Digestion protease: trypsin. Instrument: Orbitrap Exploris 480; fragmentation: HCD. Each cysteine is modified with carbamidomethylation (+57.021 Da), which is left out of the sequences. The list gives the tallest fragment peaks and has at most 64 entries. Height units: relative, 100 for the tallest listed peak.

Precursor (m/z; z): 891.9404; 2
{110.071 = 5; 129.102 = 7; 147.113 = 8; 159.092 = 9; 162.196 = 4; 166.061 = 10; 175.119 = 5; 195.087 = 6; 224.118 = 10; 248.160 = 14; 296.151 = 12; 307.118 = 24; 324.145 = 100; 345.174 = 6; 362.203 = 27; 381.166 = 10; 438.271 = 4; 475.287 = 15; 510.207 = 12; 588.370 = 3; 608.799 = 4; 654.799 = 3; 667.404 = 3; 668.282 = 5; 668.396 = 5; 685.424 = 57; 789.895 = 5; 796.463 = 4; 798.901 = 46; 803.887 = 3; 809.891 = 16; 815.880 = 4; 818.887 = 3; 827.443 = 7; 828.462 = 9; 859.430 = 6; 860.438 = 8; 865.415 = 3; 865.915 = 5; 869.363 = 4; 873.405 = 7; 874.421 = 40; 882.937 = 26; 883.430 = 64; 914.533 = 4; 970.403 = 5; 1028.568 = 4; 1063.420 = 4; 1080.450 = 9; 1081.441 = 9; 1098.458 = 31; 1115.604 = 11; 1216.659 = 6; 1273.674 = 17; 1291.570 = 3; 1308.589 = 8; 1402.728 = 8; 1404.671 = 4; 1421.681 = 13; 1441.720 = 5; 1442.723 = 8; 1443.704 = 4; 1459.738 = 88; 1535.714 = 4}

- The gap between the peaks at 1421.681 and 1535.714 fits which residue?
  Here the gap is 114.033, a match for asparagine (N) with its residue mass of 114.043.

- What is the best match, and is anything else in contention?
  WHGEGTSNTQPLLNTK
Certainty: firm
Not ruled out: none

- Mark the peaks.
  110.071 (immonium H); 129.102 (y1-18); 147.113 (y1); 159.092 (immonium W); 195.087 (internal HG); 248.160 (y2); 296.151 (a2); 324.145 (b2); 345.174 (y3-17); 362.203 (y3); 381.166 (b3); 438.271 (internal PLLN); 475.287 (y4); 510.207 (b4); 588.370 (y5); 654.799 (b12^2); 668.282 (b6); 668.396 (y6-17); 685.424 (y6); 789.895 (y15-18^2); 796.463 (y7-17); 798.901 (y15^2); 809.891 (b15-18^2); 818.887 (b15^2); 882.937 (prec-18^2); 883.430 (prec-17^2); 914.533 (y8); 970.403 (b9); 1028.568 (y9); 1080.450 (b10-18); 1081.441 (b10-17); 1098.458 (b10); 1115.604 (y10); 1216.659 (y11); 1273.674 (y12); 1291.570 (b12-17); 1308.589 (b12); 1402.728 (y13); 1421.681 (b13); 1441.720 (y14-18); 1442.723 (y14-17); 1459.738 (y14); 1535.714 (b14)

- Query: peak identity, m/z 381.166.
  m/z 381.166 is identified as b3, representing the first 3 residues (WHG), charge 1+.

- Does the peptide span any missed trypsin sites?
  No site was missed.

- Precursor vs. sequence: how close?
  The error is -1.9 ppm, given a calculated m/z of 891.9421.

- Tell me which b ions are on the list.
  b2, b3, b4, b6, b9, b10, b12, b13, b14 and b15.